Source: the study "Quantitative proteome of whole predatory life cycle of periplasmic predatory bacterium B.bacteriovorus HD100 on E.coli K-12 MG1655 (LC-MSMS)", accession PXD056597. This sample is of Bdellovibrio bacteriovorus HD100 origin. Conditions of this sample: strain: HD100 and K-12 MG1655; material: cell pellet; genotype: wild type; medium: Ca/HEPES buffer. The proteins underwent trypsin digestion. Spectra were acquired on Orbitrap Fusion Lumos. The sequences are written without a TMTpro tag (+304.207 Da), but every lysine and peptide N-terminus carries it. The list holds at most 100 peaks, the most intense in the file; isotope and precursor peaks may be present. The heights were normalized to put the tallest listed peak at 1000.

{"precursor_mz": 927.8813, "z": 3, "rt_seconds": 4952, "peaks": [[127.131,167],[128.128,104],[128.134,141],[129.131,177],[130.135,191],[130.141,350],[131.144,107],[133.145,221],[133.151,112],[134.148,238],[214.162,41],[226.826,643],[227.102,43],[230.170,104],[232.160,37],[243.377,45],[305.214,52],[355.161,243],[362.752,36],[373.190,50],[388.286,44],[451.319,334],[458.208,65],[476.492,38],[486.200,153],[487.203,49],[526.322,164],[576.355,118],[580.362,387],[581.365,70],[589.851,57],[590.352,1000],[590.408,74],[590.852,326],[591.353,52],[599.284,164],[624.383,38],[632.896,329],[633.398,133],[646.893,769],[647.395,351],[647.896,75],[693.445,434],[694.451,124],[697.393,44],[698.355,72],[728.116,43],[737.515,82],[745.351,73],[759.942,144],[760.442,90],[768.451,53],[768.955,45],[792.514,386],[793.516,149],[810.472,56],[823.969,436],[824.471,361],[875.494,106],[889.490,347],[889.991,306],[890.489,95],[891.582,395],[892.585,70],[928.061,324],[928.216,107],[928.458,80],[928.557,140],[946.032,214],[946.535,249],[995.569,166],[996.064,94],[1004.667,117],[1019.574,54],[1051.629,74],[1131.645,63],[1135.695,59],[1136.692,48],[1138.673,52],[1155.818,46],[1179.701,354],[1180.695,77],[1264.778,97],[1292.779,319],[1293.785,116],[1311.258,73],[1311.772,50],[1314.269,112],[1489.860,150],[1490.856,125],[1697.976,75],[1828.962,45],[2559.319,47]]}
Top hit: KQGEQIPEQMIVVLEK, probability 99%
Precursor mass error: -2.6 ppm
Bond coverage: 12 of 15
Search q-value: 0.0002
Observed mass: 2780.622 Da
Residues the ladder does not order: Q2-E4, P7-E8
Assignments: 451.319: y1+ +K, 580.362: y2+ +E, 693.445: y3+ +L, 792.514: y4+ +V, 891.582: y5+ +V, 1004.667: y6+ +I, 1489.860: y10+, 737.515: b1+ +K, 1051.629: b4+ +QGE, 526.322: b4++, 1179.701: b5+ +Q, 590.352: b5++, 1292.779: b6+ +I, 646.893: b6++, 759.942: b8++ +PE, 823.969: b9++ +Q, 889.490: b10++ +M, 946.032: b11++ +I, 995.569: b12++ +V, 1264.778: a6+, 227.102: int. PE, 355.161: int. PEQ, 373.190: int. QMI, 486.200: int. PEQM, 599.284: int. PEQMI, 698.355: int. PEQMIV, 305.214: cleaved tag, 127.131: tag reporter, 128.128: tag reporter, 128.134: tag reporter, 129.131: tag reporter, 130.135: tag reporter, 130.141: tag reporter, 131.144: tag reporter, 133.145: tag reporter, 133.151: tag reporter, 134.148: tag reporter, 487.203: int. PEQM M+1, 581.365: y2+ M+1, 590.852: b5++ M+1, 591.353: b5++ M+2, 647.395: b6++ M+1, 647.896: b6++ M+2, 694.451: y3+ M+1, 760.442: b8++ M+1, 793.516: y4+ M+1, 824.471: b9++ M+1, 889.991: b10++ M+1, 890.489: b10++ M+2, 892.585: y5+ M+1, 946.535: b11++ M+1, 996.064: b12++ M+1, 1180.695: b5+ M+1, 1293.785: b6+ M+1, 1490.856: y10+ M+1